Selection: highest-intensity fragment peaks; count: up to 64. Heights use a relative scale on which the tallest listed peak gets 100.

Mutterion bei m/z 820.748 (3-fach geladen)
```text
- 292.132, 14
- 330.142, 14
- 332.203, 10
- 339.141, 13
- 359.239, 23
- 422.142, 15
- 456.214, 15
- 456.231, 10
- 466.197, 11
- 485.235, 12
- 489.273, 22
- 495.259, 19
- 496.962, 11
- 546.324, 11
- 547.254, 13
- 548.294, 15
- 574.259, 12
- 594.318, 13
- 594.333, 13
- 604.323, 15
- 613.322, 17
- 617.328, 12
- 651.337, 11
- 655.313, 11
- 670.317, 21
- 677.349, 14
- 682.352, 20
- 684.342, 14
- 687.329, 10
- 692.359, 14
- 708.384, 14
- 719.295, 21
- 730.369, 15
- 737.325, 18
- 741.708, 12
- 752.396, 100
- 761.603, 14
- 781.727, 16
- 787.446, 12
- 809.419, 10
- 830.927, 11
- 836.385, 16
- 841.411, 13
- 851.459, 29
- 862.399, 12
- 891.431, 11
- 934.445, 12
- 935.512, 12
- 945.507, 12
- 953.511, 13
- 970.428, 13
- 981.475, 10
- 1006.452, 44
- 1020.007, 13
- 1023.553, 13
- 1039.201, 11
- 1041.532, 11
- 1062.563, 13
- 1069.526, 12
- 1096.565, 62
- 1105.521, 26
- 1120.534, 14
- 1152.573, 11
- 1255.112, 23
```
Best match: VSTVYTNDGSVLQGSTVASVYQGK 90%
Modified residues: none | Chemical formula: C106H170N28O39 | Intensity explained: 29% | Backbone bonds with an ion: 6 of 23 | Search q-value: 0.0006 | Measured neutral mass: 2459.222 Da | Stretches of unproven order: V1-T6, N7-Q13, G14-T16, A18-S19, Y21-K24
Explained peaks:
* 495.259 = y4
* 594.318 = y5
* 651.337 = b6
* 752.396 = y7
* 851.459 = y8
* 862.399 = b8-H2O
* 1006.452 = b10-H2O
* 1096.565 = y11
* 1105.521 = b11-H2O

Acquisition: The peptides come from proteins digested with trypsin.